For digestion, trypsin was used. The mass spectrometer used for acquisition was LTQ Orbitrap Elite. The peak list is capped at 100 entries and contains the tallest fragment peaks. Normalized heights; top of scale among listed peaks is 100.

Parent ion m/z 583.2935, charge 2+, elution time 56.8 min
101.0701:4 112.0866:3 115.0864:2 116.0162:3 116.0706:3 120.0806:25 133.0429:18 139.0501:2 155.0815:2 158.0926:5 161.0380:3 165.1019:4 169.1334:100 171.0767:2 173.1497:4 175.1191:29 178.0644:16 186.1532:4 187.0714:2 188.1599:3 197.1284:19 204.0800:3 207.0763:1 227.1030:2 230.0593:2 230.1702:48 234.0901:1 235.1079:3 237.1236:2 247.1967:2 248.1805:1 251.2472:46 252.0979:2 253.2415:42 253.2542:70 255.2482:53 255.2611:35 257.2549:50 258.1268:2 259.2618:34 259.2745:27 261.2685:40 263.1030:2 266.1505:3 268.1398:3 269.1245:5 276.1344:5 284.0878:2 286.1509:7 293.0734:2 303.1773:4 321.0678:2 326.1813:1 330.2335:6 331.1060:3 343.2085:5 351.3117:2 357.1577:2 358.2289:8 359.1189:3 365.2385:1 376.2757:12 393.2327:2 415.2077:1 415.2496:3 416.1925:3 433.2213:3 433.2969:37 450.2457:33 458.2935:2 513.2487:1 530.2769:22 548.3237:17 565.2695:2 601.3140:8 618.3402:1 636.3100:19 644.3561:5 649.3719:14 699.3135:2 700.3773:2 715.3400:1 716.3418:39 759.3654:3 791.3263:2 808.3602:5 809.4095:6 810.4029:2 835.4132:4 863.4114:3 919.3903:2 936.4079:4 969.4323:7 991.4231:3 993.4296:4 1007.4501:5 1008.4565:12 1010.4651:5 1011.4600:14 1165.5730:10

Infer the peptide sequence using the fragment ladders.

From precursor m/z 583.2935 and charge 2+, the neutral mass comes to 1164.572 Da.

Start at 19.018 (water plus a proton) and follow the y series from the C-terminus:
y1 175.1191: +156.1013 = R
y2 303.1773: +128.0582 = Q
y3 450.2457: +147.0684 = F
y4 565.2695: +115.0238 = D
y5 636.3100: +71.0405 = A
y7 808.3602: +172.0502 = a gap that fits D + G (order open)
Delta (MH+ - last y): 357.22 = Q with the terminal +229.16

The b series goes from the N-terminus, and its starting value is a proton (1.007):
b1 358.2289: +357.2216 = Q with the terminal +229.16
b2 415.2496: +57.0207 = G
b3 530.2769: +115.0273 = D
b4 601.3140: +71.0371 = A
b5 716.3418: +115.0278 = D
b6 863.4114: +147.0696 = F
From the end of the b ladder to the whole peptide (MH+, less water): 284.16 = a gap that fits Q + R (order open)

The peptide that matches is (tmt)-QGDADFQR, with a calculated mass of 1164.573 Da.

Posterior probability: 99%
What each peak is:
mz,ion
101.0701,Q immonium
112.0866,R-NH3 immonium
120.0806,F immonium
158.0926,y1-NH3
175.1191,y1
230.1702,whole tag
286.1509,y2-NH3
303.1773,y2
330.2335,a1
358.2289,b1
359.1189,internal GDAD
415.2496,b2
433.2213,y3-NH3
450.2457,y3
513.2487,b3-NH3
530.2769,b3
565.2695,y4
601.3140,b4
636.3100,y5
699.3135,b5-NH3
716.3418,b5
791.3263,y7-NH3
808.3602,y7
835.4132,a6
863.4114,b6
1165.5730,precursor